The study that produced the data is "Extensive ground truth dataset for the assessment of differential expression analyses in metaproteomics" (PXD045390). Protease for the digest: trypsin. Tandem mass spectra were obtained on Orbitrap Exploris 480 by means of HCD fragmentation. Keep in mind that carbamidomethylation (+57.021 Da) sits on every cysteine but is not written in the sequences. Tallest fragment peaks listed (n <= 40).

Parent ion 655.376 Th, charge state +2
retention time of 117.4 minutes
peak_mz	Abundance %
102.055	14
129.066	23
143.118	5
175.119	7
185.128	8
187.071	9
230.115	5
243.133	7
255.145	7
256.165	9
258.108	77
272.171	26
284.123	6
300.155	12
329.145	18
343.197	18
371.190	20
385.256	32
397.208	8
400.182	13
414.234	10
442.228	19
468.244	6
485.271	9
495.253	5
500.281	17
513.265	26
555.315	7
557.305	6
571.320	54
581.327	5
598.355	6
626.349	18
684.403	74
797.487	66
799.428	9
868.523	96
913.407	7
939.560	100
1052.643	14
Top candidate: AGEIAALIADIPR, high
Modified residues: none
Calculated monoisotopic mass: 1308.7402 Da
Bonds covered: 11 of 12
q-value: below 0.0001
Protein: Mannitol dehydrogenase (RL0098, Q1MN66)
Location: 427-439
Measured neutral mass: 1308.737 Da
Residues whose order the peaks leave open: A1-G2
Annotated peaks: {"102.055": "immonium E", "129.066": "b2", "175.119": "y1", "185.128": "internal-IA", "187.071": "internal-GE", "230.115": "a3", "243.133": "internal-EI", "255.145": "y2-17", "256.165": "internal-IAA", "258.108": "b3", "272.171": "y2", "300.155": "internal-GEI", "343.197": "a4", "371.190": "b4", "385.256": "y3", "397.208": "internal-ADIP", "414.234": "a5", "442.228": "b5", "485.271": "a6", "495.253": "b6-18", "500.281": "y4", "513.265": "b6", "571.320": "y5", "598.355": "a7", "626.349": "b7", "684.403": "y6", "797.487": "y7", "868.523": "y8", "939.560": "y9", "1052.643": "y10"}